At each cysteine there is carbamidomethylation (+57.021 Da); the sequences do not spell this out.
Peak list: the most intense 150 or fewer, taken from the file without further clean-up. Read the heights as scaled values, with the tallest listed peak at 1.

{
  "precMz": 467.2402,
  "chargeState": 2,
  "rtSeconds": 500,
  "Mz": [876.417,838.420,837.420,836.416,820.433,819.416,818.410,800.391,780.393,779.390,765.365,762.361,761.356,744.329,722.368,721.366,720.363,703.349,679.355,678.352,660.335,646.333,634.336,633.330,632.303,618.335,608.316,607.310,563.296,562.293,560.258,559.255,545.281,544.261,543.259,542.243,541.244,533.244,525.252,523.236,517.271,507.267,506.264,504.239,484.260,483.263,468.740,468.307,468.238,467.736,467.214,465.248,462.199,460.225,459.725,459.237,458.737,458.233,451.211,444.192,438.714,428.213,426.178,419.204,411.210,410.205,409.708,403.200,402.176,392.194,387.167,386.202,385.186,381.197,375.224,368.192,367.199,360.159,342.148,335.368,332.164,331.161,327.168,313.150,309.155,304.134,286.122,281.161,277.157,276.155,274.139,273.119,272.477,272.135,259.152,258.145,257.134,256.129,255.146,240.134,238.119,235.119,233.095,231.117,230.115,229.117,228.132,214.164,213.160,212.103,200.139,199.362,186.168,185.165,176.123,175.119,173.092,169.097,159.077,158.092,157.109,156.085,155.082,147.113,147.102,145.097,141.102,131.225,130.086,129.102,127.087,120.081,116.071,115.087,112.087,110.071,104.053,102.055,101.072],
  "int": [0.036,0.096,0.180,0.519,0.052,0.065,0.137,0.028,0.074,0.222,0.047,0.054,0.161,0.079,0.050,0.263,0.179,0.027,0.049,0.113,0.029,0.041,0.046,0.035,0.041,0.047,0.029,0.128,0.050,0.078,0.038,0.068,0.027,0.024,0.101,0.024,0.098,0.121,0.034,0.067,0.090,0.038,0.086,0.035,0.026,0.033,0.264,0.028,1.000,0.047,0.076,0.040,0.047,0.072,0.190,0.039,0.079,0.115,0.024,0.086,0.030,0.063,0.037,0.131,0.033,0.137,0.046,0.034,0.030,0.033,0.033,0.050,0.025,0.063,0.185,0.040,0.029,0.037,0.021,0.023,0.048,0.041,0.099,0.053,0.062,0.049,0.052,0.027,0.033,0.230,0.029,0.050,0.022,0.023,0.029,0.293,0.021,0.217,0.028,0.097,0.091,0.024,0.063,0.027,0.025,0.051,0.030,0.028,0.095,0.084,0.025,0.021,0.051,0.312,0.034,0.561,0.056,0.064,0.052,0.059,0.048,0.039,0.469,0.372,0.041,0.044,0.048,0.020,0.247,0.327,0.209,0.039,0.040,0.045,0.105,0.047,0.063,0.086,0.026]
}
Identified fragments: y1 at 147.113, y2 at 276.155, y3 at 375.224, y4 at 506.264, y5 at 607.310, y6 at 678.352, y7 at 779.390, y8 at 836.416, b2 at 155.082, b3 at 256.129, b4 at 327.168, b5 at 428.213, b6 at 559.255, y1-H2O at 129.102, y1-NH3 at 130.086, y2-H2O at 258.145, y6-H2O at 660.335, y6-NH3++ at 331.161, y7-H2O++ at 381.197, y8-H2O at 818.410, y8-H2O++ at 409.708, b3-H2O at 238.119, b4-H2O at 309.155, b5-H2O at 410.205, b6-H2O at 541.244, a2 at 127.087, a3 at 228.132, parent-H2O++ at 458.233, internal TA-CO at 145.097, internal GT at 159.077, internal TA at 173.092, internal GTA-H2O at 212.103, internal VE at 229.117, internal GTA at 230.115, internal MV at 231.117, internal TM at 233.095, internal TAT at 274.139, internal ATM-H2O at 286.122, internal ATM at 304.134, internal TMV at 332.164, internal MVE-H2O at 342.148, internal MVE at 360.159, internal ATMV at 403.200, Imm-E at 102.055, Imm-M at 104.053, b2 isotope at 156.085, b3 isotope at 257.134, y2 isotope at 277.157, b5-H2O isotope at 411.210, parent-H2O++ isotope at 458.737, parent-H2O++ 2nd isotope at 459.237, y4 isotope at 507.267, b6-H2O isotope at 542.243, b6 isotope at 560.258, y5 isotope at 608.316, y6 isotope at 679.355, y7 isotope at 780.393, y8-H2O isotope at 819.416, y8 isotope at 837.420, y8 2nd isotope at 838.420
Top candidate: PGTATMVEK (confidence 99%)
Modifications: none
Monoisotopic mass: 932.4637 Da
Precursor error: +2.3 ppm
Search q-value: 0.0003
Protein: Flagellar associated protein (CHLRE_03g171900v5, A0A2K3DX53)
Protein positions: 148-156
Residues whose order the peaks leave open: none

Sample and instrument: Source species: Chlamydomonas reinhardtii. Conditions of this sample: strain: 21gr (CC-1690, mt+); genotype: wild type; material: cilia. Protein digestion was performed with trypsin. Spectra from Q Exactive HF, fragmentation method HCD.